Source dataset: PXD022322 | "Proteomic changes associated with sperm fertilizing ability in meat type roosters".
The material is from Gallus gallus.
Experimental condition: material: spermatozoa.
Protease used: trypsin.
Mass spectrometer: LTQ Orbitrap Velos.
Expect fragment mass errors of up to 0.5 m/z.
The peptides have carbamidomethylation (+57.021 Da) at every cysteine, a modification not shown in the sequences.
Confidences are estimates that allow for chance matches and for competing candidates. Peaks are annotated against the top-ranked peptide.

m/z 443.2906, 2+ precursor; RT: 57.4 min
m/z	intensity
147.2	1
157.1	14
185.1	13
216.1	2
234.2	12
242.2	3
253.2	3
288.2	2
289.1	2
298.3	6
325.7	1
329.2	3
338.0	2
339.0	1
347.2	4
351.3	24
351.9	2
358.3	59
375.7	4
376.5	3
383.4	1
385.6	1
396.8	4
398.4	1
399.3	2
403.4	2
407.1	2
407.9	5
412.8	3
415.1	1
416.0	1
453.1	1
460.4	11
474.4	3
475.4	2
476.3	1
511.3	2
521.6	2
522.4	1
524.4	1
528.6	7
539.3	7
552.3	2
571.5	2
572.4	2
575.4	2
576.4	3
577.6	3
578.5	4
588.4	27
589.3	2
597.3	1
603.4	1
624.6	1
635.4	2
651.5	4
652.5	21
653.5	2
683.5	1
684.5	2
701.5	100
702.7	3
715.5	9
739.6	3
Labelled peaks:
- 234.2: y2
- 347.2: y3
- 460.4: y4
- 588.4: y5
- 701.5: y6
- 351.3: y6^2+
- 407.9: y7^2+
- 185.1: b2
- 298.3: b3
- 539.3: b5
- 652.5: b6
- 739.6: b7
- 329.2: y3-H2O
- 684.5: y6-NH3
- 635.4: b6-NH3
- 157.1: a2
- 589.3: y5 isotope
- 653.5: b6 isotope
- 702.7: y6 isotope
Hits:
#1 ALLQILSK [99%]
Modified residues: none
Elemental formula: C41H76N10O11
Monoisotopic mass: 884.5695 Da
Share of listed intensity explained: 62%
Bonds covered: 7 of 7
Source protein: Zona pellucida-binding protein 1 (ZPBP1, Q6Q2W4)
Species: Gallus gallus
Neutral mass: 884.567 Da
Residues whose order the peaks leave open: none